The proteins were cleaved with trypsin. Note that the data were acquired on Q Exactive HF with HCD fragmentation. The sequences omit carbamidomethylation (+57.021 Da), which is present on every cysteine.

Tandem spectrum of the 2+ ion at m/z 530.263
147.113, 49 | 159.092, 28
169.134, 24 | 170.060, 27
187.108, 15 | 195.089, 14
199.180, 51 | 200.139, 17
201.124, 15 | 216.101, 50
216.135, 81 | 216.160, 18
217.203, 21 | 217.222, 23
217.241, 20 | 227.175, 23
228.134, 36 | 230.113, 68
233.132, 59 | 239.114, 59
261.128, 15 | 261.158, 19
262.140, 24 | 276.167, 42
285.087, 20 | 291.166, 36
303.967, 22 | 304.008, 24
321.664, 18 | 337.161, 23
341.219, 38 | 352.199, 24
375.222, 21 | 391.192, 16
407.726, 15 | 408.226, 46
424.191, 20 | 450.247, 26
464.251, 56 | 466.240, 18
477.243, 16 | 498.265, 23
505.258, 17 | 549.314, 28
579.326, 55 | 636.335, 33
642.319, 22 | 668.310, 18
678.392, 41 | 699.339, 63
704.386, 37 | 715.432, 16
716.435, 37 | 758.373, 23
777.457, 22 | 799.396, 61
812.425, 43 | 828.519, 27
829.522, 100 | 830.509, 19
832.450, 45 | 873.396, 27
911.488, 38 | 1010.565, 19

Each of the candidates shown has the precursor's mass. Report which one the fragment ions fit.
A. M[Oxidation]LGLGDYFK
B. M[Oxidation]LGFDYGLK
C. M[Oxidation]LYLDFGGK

M[Oxidation]LYLDFGGK, choice C.

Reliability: confident, 99%
Interpreted peaks: 799.396 [y7], 233.132 [a2], 147.113 [y1], 408.226 [y4], 636.335 [y6], 498.265 [precursor-CH4SO++], 424.191 [b3], 261.158 [y3], 261.128 [b2], 187.108 [y2-NH3]